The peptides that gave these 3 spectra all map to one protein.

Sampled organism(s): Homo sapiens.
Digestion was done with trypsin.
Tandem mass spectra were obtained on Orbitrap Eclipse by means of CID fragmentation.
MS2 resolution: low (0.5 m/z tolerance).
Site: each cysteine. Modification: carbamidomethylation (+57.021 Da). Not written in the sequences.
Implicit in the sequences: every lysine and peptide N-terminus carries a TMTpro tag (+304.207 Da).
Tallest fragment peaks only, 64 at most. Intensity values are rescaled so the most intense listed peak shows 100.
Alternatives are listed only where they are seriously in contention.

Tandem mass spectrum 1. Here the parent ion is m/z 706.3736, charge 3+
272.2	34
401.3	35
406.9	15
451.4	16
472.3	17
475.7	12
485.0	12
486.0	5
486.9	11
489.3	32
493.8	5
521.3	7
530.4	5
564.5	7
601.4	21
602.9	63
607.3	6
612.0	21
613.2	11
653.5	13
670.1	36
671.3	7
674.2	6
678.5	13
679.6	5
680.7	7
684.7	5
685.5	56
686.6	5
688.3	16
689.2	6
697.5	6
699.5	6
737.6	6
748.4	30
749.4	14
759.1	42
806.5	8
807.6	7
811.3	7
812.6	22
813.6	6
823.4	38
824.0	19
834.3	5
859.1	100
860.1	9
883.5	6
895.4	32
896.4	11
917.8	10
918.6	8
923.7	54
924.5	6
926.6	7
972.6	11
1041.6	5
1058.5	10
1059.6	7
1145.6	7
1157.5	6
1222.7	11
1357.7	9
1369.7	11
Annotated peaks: 272.2: y2; 401.3: y3; 406.9: b5++; 472.3: y4; 486.9: b6++; 489.3: b2; 530.4: b7++; 564.5: y9-H2O++; 601.4: y5; 602.9: b8-H2O++; 612.0: b8++; 653.5: y10++; 685.5: b9++; 699.5: b4; 748.4: y6; 749.4: y6 iso1; 759.1: b10++; 812.6: b5; 813.6: b5 iso1; 823.4: b11++; 859.1: b12++; 895.4: y7; 896.4: y7 iso1; 923.7: b13++; 972.6: b6; 1058.5: y8; 1145.6: y9; 1222.7: b8; 1369.7: b9
Call: AIPLLCSYFFEAEPR
P(correct): 99%

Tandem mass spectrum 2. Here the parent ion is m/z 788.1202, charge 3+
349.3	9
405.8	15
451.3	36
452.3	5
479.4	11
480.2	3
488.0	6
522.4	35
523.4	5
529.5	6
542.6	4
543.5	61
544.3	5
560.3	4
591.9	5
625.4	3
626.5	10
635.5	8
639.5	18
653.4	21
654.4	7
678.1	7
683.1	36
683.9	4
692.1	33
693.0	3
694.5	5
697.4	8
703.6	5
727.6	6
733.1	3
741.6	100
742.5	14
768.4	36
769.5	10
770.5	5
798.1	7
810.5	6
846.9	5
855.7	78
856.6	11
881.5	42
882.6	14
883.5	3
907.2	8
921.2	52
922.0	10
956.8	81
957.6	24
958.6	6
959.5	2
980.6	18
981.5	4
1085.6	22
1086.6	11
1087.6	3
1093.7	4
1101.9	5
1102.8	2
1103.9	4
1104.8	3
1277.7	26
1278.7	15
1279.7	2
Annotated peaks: 349.3: b4++; 405.8: b5++; 451.3: y1; 452.3: y1 iso1; 479.4: b6++; 522.4: y2; 523.4: y2 iso1; 543.5: b7++; 560.3: b3; 591.9: b8++; 626.5: b9-H2O++; 639.5: y9++; 653.4: y3; 654.4: y3 iso1; 683.1: b10-H2O++; 692.1: b10++; 694.5: y10-H2O++; 697.4: b4; 703.6: y10++; 741.6: b11++; 768.4: y4; 769.5: y4 iso1; 798.1: b12++; 810.5: b5; 855.7: b13++; 881.5: y5; 882.6: y5 iso1; 921.2: b14++; 956.8: b15++; 980.6: y6; 981.5: y6 iso1; 1085.6: b7; 1086.6: b7 iso1; 1093.7: y7; 1277.7: y9; 1278.7: y9 iso1
Call: GPTHLFQPSLVLDMAK
P(correct): 99%

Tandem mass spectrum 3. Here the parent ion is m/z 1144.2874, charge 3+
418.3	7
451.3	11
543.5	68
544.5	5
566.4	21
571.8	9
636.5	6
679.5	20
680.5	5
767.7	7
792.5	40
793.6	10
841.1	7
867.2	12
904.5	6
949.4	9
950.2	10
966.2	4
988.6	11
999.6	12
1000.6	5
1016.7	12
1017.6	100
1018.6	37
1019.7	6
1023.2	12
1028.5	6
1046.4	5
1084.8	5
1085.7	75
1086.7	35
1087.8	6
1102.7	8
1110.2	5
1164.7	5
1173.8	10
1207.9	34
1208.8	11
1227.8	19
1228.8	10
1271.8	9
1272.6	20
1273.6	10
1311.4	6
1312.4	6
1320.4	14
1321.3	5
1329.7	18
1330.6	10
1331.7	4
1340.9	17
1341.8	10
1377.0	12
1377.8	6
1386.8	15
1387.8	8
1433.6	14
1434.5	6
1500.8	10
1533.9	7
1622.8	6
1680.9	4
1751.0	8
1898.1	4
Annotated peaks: 418.3: b1; 451.3: y1; 543.5: y7++; 566.4: y2; 571.8: y8++; 636.5: y9++; 679.5: y3; 680.5: y3 iso1; 767.7: y11++; 792.5: y4; 793.6: y4 iso1; 841.1: y12++; 867.2: b14-H2O++; 904.5: b7; 949.4: b15++; 966.2: y14++; 988.6: y6; 999.6: b8-H2O; 1000.6: b8-H2O iso1; 1017.6: b8; 1018.6: b8 iso1; 1023.2: b16++; 1085.7: y7; 1086.7: y7 iso1; 1102.7: y16++; 1164.7: b19-H2O++; 1173.8: b19++; 1207.9: y18++; 1227.8: b10; 1228.8: b10 iso1; 1271.8: y9; 1311.4: b22-H2O++; 1320.4: b22++; 1340.9: b11; 1341.8: b11 iso1; 1377.0: b23++; 1386.8: y10; 1387.8: y10 iso1; 1433.6: b24++; 1500.8: b12; 1533.9: y11; 1680.9: y12; 1751.0: b14; 1898.1: b15
Call: IGGPTSSIPILCSYFFDEGPPVLLDK
P(correct): 99%

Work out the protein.
Retinol-binding protein 3 (RBP3, P10745).

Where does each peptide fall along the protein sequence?
GPTHLFQPSLVLDMAK (18-33), AIPLLCSYFFEAEPR (792-806), IGGPTSSIPILCSYFFDEGPPVLLDK (1085-1110).

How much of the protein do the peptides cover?
Coverage = 57/1247 residues = 5%.